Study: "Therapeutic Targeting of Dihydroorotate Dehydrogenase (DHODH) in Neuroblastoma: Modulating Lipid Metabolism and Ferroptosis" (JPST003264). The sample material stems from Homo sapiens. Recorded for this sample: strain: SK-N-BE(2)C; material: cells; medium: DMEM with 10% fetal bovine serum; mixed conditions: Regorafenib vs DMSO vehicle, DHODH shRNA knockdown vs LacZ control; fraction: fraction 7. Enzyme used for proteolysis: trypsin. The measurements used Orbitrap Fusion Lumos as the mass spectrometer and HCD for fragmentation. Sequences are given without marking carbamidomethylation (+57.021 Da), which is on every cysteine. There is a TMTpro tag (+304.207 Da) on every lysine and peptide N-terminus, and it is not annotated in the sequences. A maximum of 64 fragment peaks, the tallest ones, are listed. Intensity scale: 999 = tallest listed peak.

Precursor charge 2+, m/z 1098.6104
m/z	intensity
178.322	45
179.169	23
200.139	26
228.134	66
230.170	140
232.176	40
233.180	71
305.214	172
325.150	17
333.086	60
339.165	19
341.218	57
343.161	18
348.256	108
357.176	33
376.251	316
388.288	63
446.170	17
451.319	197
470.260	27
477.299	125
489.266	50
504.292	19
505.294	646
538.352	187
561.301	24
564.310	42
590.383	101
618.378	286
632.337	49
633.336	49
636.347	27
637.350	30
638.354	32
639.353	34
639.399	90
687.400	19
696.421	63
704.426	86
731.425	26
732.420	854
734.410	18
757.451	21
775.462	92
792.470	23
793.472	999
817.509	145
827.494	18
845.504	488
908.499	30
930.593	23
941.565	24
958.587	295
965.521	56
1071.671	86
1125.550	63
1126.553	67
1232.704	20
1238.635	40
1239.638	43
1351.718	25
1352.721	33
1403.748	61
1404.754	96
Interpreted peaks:
m/z 793.472: y5
m/z 732.420: b4
m/z 505.294: b2
m/z 845.504: b5
m/z 376.251: b1
m/z 958.587: b6
m/z 618.378: b3
m/z 451.319: y1
m/z 538.352: y2
m/z 305.214: whole tag
m/z 817.509: a5
m/z 477.299: a2
m/z 348.256: a1
m/z 590.383: a3
m/z 1404.754: b10 M+1
m/z 775.462: y5-18
m/z 639.399: y3
m/z 704.426: a4
m/z 1071.671: b7
m/z 1126.553: y8 M+1
m/z 228.134: IN internal
m/z 696.421: y4
m/z 1125.550: y8
m/z 1403.748: b10
m/z 333.086: CGD internal
m/z 341.218: INI internal
m/z 965.521: y7
m/z 1239.638: y9 M+1
m/z 1238.635: y9
m/z 357.176: EIN internal
m/z 1352.721: y10 M+1
m/z 908.499: y6
m/z 470.260: EINI internal
m/z 200.139: IN-28 internal
m/z 1351.718: y10
m/z 941.565: b6-17
m/z 930.593: a6
m/z 339.165: EIN-18 internal
m/z 343.161: PGTS internal
m/z 827.494: b5-18
m/z 446.170: LCGD internal
Peptide call: AEINILLCGDPGTSK (prob. 99%)
Modifications: only the fixed ones | Mass error: -2.5 ppm | Share of listed intensity explained: 88% | Backbone bonds with an ion: 14 of 14 | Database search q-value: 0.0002